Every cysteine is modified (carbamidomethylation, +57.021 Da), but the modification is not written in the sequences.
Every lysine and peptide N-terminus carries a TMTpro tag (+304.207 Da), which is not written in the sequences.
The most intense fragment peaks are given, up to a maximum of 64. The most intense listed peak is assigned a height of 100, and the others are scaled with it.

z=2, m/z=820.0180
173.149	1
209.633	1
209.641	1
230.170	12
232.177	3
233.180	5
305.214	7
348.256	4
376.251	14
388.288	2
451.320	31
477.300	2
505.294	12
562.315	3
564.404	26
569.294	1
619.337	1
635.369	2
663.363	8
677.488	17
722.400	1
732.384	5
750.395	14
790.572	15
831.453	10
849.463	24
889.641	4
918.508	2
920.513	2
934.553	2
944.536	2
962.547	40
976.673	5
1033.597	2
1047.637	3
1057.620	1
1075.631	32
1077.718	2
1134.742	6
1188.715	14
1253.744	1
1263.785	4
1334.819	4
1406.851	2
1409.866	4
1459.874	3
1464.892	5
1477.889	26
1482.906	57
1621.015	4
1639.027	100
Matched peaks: 451.320 (y1) | 564.404 (y2) | 677.488 (y3) | 790.572 (y4) | 889.641 (y5) | 976.673 (y6) | 1077.718 (y7) | 1134.742 (y8) | 1263.785 (y9) | 376.251 (b1) | 505.294 (b2) | 562.315 (b3) | 663.363 (b4) | 750.395 (b5) | 849.463 (b6) | 962.547 (b7) | 1075.631 (b8) | 1188.715 (b9) | 732.384 (b5-H2O) | 831.453 (b6-H2O) | 944.536 (b7-H2O) | 1057.620 (b8-H2O) | 348.256 (a1) | 477.300 (a2) | 635.369 (a4) | 722.400 (a5) | 934.553 (a7) | 1047.637 (a8) | 1639.027 (p) | 305.214 (intact tag)
Interpretation: AEGTSVLIIK
Posterior probability: 0.99
PTMs: only the fixed ones | Precursor mass error: +0.1 ppm | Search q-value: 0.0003 | Source protein: Titin (TTN, A0A9F5I8Y1) | Taxon: Python bivittatus

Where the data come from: Origin (species): Python bivittatus. Digestion of the proteins employed trypsin. Analysis was carried out on Q Exactive HF-X. Processing: isotope clusters collapsed and converted to charge 1; other peaks left as measured.